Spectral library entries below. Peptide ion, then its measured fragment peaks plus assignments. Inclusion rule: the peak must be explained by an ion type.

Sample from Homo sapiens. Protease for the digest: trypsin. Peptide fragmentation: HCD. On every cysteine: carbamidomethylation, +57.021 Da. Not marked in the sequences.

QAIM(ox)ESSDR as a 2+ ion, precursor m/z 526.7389
BEGIN PEAKS
853.381:27 "y7"
789.375:65 "y7-64"
740.292:52 "y6"
676.291:72 "b6"
659.265:6 "b6-17"
593.256:82 "y5"
575.246:44 "y5-18"
518.231:8 "precursor-17(2+)"
517.737:9 "precursor-18(2+)"
464.212:100 "y4"
443.199:12 "b4-17"
377.179:25 "y3"
313.188:7 "b3"
296.160:38 "b3-17"
295.178:19 "b3-18"
277.087:12 "int. M(ox)E"
182.093:74 "b2-18"
175.120:69 "y1"
172.109:12 "a2"
END PEAKS
Match confidence: almost certain, 99%

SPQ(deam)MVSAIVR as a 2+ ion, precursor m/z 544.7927
BEGIN PEAKS
904.491:67 "y8"
886.476:10 "y8-18"
775.448:100 "y7"
644.409:95 "y6"
501.276:37 "y9(2+)"
492.268:5 "y9-18(2+)"
458.308:18 "y4"
457.214:4 "int. PQ(deam)MV"
445.175:19 "b4"
427.161:4 "b4-18"
417.179:8 "a4"
387.271:11 "y3"
358.142:7 "int. PQ(deam)M"
314.134:56 "b3"
296.123:16 "b3-18"
274.186:7 "y2"
261.090:5 "int. Q(deam)M"
257.160:4 "y2-17"
233.096:4 "int. Q(deam)M-28"
227.102:27 "int. PQ(deam)"
199.108:9 "int. PQ(deam)-28"
185.092:47 "b2"
175.119:17 "y1"
167.081:6 "b2-18"
157.097:45 "a2"
END PEAKS
Match confidence: almost certain, 99%